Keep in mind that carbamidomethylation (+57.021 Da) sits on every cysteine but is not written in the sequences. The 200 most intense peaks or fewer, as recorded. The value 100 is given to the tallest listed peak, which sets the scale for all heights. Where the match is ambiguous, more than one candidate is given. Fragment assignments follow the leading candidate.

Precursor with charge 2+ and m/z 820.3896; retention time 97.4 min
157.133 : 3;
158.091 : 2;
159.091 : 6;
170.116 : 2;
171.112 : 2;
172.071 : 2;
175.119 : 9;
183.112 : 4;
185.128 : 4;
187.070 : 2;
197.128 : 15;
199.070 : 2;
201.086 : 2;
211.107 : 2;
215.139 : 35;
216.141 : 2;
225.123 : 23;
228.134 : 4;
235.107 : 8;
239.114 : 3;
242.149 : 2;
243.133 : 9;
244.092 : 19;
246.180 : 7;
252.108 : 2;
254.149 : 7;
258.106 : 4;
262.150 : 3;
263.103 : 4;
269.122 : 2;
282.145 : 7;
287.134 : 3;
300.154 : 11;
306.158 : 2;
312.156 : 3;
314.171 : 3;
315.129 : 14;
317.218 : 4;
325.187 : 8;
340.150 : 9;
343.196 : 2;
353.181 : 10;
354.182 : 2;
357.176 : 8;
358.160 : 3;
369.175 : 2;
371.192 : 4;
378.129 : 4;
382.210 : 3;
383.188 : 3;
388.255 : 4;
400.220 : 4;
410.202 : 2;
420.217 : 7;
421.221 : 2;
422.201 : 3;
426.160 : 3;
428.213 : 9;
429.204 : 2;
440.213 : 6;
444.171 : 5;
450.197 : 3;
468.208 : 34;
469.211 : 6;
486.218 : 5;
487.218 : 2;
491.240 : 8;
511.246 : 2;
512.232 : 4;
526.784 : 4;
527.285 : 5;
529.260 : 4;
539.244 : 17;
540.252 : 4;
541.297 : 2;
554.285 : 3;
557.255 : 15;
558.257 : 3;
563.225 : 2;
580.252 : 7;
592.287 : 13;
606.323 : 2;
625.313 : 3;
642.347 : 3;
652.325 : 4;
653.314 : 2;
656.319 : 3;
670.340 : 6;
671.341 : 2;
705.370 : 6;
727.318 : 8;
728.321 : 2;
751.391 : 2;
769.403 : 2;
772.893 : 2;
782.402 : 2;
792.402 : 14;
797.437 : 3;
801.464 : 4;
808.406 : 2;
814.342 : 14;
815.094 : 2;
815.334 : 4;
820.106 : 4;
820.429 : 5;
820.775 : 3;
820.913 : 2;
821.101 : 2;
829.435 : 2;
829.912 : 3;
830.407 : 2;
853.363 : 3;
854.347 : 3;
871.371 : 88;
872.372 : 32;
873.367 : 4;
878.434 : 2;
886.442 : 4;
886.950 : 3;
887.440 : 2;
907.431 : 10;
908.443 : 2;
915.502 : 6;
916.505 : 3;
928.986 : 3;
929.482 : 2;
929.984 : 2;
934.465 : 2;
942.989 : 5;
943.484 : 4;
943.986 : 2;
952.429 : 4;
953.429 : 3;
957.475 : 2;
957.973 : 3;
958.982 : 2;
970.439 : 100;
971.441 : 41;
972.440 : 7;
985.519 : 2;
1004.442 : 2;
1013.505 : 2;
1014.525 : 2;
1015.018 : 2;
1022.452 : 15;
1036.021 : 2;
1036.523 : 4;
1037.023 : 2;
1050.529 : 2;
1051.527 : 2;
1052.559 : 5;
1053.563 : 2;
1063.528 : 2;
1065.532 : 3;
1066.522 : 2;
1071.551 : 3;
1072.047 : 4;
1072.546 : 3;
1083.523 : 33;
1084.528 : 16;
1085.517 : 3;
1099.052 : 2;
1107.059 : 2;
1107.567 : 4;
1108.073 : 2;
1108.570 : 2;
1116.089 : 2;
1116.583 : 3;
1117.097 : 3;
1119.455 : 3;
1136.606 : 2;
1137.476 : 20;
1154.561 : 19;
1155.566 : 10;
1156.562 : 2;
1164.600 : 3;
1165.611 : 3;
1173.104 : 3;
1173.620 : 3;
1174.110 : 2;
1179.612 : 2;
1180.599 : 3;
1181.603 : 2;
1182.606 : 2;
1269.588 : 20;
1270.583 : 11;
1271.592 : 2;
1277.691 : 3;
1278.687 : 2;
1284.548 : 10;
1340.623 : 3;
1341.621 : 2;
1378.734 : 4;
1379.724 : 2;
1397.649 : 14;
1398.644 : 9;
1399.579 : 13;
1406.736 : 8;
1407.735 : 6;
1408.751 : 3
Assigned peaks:
175.119	y1+ +R
262.150	y2+ +S
420.217	y4+ +GT
580.252	y5+ +C
727.318	y6+ +F
814.342	y7+ +S
871.371	y8+ +G
970.439	y9+ +V
1083.523	y10+ +I
1154.561	y11+ +A
1269.588	y12+ +D
1340.623	y13+ +A
1397.649	y14+ +G
243.133	b2+ +EL
300.154	b3+ +G
371.192	b4+ +A
486.218	b5+ +D
557.255	b6+ +A
670.340	b7+ +I
769.403	b8+ +V
158.091	y1-NH3+
563.225	y5-NH3+
853.363	y8-H2O+
854.347	y8-NH3+
952.429	y9-H2O+
225.123	b2-H2O+
282.145	b3-H2O+
353.181	b4-H2O+
468.208	b5-H2O+
539.244	b6-H2O+
652.325	b7-H2O+
751.391	b8-H2O+
215.139	a2+
343.196	a4+
529.260	a6+
642.347	a7+
157.133	internal AI-CO
171.112	internal LG
185.128	internal AI
187.070	internal AD
235.107	internal SF
242.149	internal LGA
244.092	internal GAD
258.106	internal ADA
315.129	internal GADA
357.176	internal LGAD
216.141	a2+ isotope
354.182	b4-H2O+ isotope
421.221	y4+ isotope
469.211	b5-H2O+ isotope
487.218	b5+ isotope
540.252	b6-H2O+ isotope
558.257	b6+ isotope
671.341	b7+ isotope
728.321	y6+ isotope
872.372	y8+ isotope
953.429	y9-H2O+ isotope
971.441	y9+ isotope
972.440	y9+ 2nd isotope
1084.528	y10+ isotope
1155.566	y11+ isotope
1156.562	y11+ 2nd isotope
1270.583	y12+ isotope
1271.592	y12+ 2nd isotope
1341.621	y13+ isotope
1398.644	y14+ isotope
Candidates, best first:
* ELGADAIVGSFCGTSR 99%
Modified residues: only the fixed ones | Chemical formula: C68H110N20O25S | Precursor mass error: -1.5 ppm | Backbone bonds with an ion: 13 of 15 | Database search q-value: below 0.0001 | Protein match: Thiamine-phosphate pyrophosphorylase, putative (SPO2056, Q5LRR9) | Residues: 100-115 | Taxon: Ruegeria pomeroyi
Probable co-eluting peptide: ELDFDDDSLTANMR, charge 2, m/z 821.35; its peaks: y2+ 306.158, b3+ 358.160, y4+ 491.240, y5+ 592.287, y6+ 705.370, y7+ 792.402, y8+ 907.431, y9+ 1022.452, y10+ 1137.476, y11+ 1284.548, y12+ 1399.579

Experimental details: The study's record names Alteromonas macleodii and Ruegeria pomeroyi DSS-3. Protease used: trypsin. Instrument for these spectra: Orbitrap Fusion.